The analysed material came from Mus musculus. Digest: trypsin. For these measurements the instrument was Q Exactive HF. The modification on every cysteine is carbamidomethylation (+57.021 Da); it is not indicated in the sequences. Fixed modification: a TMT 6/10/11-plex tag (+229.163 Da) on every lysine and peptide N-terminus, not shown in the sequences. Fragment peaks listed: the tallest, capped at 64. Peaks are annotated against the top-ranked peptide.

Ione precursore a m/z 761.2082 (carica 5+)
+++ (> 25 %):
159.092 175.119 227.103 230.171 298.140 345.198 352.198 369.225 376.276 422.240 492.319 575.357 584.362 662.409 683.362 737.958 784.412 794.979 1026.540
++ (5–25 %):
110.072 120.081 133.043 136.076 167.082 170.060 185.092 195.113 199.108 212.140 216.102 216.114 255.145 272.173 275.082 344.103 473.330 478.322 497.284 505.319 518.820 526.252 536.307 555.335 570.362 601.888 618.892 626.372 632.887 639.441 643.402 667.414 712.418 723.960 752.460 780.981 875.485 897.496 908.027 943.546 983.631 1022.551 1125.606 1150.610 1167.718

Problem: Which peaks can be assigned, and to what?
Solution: [(133.043, "immonium C(cam)"), (159.092, "immonium W"), (167.082, "int. PS-H2O"), (175.119, "y1+"), (185.092, "int. PS"), (195.113, "int. PP"), (199.108, "int. PE-CO"), (227.103, "int. PE"), (230.171, "tag ion"), (255.145, "y2-NH3+"), (272.173, "y2+"), (275.082, "int. CN"), (298.140, "int. PEA"), (345.198, "b1+"), (352.198, "y3-NH3+"), (369.225, "y3+"), (422.240, "int. PPIN"), (492.319, "b5++"), (497.284, "y4+"), (526.252, "int. PEAID"), (555.335, "b3+"), (575.357, "b7-H2O++"), (584.362, "b7++"), (626.372, "b4+"), (632.887, "b8++"), (639.441, "int. PIAK"), (683.362, "y5+"), (737.958, "b10++"), (784.412, "y6+"), (794.979, "b11++"), (897.496, "y7+"), (908.027, "b13++"), (943.546, "b14++"), (983.631, "b5+"), (1026.540, "y8+"), (1125.606, "y9+"), (1167.718, "b7+")]

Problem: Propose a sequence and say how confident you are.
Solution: DPIAKPSPPINPEAIDTTCNSVELTWQPPR (prob. 99%)

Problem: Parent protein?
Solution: Titin (Ttn, A2ASS6), residues 18897 to 18926.

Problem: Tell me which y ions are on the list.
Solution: y1, y2, y3, y4, y5, y6, y7, y8 and y9.

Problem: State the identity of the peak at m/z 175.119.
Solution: Assignment for m/z 175.119: y1+, i.e. the last residue (R), charge 1+.

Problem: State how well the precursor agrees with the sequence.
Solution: m/z calculated: 761.2035. Resulting error: +6.1 ppm.